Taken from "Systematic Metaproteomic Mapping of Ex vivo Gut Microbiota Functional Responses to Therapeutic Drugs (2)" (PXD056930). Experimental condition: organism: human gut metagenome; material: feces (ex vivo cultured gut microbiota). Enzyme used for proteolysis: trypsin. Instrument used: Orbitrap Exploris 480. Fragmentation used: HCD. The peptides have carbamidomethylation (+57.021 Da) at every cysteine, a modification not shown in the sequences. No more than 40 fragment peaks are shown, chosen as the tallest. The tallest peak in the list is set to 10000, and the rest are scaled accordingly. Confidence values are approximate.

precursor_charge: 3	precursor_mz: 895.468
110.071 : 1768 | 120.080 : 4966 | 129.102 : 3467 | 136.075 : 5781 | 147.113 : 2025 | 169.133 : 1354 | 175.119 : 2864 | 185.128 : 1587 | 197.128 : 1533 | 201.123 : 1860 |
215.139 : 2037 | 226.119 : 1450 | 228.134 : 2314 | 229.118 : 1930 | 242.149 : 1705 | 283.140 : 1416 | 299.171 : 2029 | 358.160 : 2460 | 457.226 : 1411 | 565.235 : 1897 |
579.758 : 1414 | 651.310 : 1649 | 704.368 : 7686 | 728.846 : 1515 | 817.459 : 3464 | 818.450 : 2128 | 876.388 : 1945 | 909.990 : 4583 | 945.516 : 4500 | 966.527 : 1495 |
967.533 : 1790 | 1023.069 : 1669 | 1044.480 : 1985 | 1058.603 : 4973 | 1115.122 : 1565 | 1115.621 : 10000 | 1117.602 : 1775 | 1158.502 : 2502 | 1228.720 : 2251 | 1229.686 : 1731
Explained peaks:
  175.119 y(1)+
  704.368 y(6)+
  817.459 y(7)+
  945.516 y(8)+
  1058.603 y(9)+
  1115.621 y(10)+
  1228.720 y(11)+
  565.235 b(6)+
  876.388 b(9)+
  1044.480 b(11)+
  1158.502 b(12)+
  579.758 b(12)++
  728.846 b(15)++
  169.133 int(PV-CO)
  185.128 int(AL)
  197.128 int(PV)
  228.134 int(NI)
  242.149 int(LQ)
  283.140 int(PAN)
  299.171 int(ANI)
  110.071 H immonium
  120.080 F immonium
Leading candidate: GPDSAHPVDPANINALGLQLPEFGVR (prob. 0.90)
Modifications: none
Precursor neutral mass: 2683.382 Da
Order not fixed by the main ion series: G1-H6, P7-D9, P10-A11, I13-A15, P21-V25